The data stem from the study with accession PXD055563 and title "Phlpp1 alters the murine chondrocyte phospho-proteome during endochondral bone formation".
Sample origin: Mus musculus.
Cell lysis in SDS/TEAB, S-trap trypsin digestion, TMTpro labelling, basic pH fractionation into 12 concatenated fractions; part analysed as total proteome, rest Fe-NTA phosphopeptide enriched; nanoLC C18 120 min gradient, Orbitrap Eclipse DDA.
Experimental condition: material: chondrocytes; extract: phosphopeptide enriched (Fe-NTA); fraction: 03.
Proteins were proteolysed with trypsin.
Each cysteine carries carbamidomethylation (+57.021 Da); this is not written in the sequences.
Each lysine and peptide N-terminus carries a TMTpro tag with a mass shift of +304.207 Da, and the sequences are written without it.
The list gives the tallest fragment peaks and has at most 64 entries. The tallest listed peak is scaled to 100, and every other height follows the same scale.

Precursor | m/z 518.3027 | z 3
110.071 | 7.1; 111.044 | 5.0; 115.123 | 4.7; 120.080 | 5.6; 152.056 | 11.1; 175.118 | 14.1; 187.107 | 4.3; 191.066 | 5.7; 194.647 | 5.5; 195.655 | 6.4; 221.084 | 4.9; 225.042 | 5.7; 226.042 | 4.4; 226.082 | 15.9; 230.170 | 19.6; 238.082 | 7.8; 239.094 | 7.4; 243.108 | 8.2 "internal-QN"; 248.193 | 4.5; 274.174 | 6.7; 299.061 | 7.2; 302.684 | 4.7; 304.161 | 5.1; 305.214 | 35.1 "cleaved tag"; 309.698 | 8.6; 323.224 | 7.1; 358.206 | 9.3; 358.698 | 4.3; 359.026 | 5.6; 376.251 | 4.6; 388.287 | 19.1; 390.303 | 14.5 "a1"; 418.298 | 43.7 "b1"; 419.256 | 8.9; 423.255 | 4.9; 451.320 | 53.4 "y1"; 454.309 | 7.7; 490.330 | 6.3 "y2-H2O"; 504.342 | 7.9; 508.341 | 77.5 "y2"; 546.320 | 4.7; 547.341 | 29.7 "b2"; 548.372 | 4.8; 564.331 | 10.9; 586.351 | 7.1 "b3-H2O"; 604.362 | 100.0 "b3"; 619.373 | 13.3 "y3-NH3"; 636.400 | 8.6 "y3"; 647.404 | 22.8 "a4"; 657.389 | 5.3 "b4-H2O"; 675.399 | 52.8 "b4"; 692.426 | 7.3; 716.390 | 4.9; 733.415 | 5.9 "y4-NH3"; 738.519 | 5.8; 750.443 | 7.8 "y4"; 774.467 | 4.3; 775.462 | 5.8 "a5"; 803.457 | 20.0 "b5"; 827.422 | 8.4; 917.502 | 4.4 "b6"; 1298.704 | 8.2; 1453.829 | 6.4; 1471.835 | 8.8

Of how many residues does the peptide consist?
Length: 9 residues.

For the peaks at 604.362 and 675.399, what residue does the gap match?
The residue matching the gap of 71.037 is alanine (A), residue mass 71.037.

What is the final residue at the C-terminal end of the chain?
Lysine (K).

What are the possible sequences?
IEGAQNQGK, confident, 99%

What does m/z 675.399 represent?
m/z 675.399 represents b4, namely the first 4 residues (IEGA), charge 1+.

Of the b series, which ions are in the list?
b1, b2, b3, b4, b5 and b6.

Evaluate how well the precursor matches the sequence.
The expected m/z is 518.3028, making the error -0.2 ppm.